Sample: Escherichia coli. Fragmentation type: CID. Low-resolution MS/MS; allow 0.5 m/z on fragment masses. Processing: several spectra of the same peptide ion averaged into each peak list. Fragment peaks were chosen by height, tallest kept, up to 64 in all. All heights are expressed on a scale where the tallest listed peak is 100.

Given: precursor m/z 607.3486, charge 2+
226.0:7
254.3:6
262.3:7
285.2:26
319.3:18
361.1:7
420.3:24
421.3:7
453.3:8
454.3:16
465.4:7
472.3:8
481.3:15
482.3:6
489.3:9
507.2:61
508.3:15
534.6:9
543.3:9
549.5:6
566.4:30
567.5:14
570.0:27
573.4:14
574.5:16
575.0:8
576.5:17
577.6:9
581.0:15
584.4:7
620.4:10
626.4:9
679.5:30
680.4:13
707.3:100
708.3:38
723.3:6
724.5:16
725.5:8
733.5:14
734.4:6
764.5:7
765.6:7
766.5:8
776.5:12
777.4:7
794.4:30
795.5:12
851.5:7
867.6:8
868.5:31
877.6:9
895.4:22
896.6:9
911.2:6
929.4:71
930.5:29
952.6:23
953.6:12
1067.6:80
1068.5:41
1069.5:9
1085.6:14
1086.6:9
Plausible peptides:
* AGRPVLISTGDK	firm
Molecular formula: C52H92N16O17
Source protein: DNA polymerase I (polA, P00582)
Residues: 128-139
Residues the ladder does not order: A1-G2, P4-V5
Peak annotations: 262.3 is y2, 285.2 is b3, 319.3 is y3, 420.3 is y4, 421.3 is y4 13C, 453.3 is a5, 465.4 is y9^2, 481.3 is b5, 482.3 is b5 13C, 489.3 is y5-18, 507.2 is y5, 508.3 is y5 13C, 543.3 is y10^2, 576.5 is b6-18, 620.4 is y6, 707.3 is b7, 708.3 is b7 13C, 733.5 is y7, 734.4 is y7 13C, 776.5 is b8-18, 794.4 is b8, 795.5 is b8 13C, 877.6 is b9-18, 895.4 is b9, 896.6 is b9 13C, 929.4 is y9, 930.5 is y9 13C, 952.6 is b10, 953.6 is b10 13C, 1067.6 is b11, 1068.5 is b11 13C, 1085.6 is y10, 1086.6 is y10 13C